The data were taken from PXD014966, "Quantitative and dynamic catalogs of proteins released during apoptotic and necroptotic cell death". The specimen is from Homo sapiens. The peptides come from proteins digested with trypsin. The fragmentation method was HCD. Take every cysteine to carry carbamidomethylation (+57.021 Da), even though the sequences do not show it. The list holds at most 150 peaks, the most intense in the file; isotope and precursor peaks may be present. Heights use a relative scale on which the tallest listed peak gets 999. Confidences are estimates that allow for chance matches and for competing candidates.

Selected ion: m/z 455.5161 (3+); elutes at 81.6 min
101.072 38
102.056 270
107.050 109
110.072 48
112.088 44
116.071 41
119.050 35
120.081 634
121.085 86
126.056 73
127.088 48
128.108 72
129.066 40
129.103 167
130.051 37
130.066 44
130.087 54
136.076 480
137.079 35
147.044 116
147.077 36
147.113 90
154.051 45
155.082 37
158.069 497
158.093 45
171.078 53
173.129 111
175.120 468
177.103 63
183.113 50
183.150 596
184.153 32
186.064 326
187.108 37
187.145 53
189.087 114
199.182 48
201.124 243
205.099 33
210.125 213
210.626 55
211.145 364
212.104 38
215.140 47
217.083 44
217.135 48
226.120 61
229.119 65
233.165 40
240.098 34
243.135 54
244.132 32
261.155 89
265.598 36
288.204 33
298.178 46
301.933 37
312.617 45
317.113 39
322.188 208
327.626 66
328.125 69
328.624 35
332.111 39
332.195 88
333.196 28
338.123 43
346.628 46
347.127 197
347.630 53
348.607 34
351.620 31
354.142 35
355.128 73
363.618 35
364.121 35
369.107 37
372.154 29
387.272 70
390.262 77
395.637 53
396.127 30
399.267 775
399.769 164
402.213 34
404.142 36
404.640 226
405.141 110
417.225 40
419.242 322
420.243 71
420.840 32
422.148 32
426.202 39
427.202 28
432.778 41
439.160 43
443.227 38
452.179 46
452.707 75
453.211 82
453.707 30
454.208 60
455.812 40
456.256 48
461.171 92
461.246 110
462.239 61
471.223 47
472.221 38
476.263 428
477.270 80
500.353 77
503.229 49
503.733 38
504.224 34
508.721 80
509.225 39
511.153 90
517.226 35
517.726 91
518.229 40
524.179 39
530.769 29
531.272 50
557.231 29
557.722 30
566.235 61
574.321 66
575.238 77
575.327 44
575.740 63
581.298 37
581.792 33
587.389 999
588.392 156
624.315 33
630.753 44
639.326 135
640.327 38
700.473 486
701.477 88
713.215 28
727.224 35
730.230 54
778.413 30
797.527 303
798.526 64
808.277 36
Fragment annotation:
mz,ion
102.056,Imm-E
112.088,Imm-R-17
120.081,Imm-F
121.085,Imm-F isotope
136.076,Imm-Y
137.079,Imm-Y isotope
158.093,y1-17
175.120,y1
189.087,a2
210.125,y3(2+)
210.626,y3(2+) isotope
217.083,b2
322.188,y2
332.111,b3
402.213,y3-17
419.242,y3
420.243,y3 isotope
476.263,y4
477.270,y4 isotope
517.226,y8(2+)
639.326,y5
640.327,y5 isotope
Top hit: SEDLLDYGPFR with an iron(III) ion in place of three protons (+52.911 Da); the site is not settled [highly likely]
From protein: Dolichyl-diphosphooligosaccharide--protein glycosyltransferase subunit 1 (RPN1, P04843)
Position in protein: 194-204
Observed mass: 1363.526 Da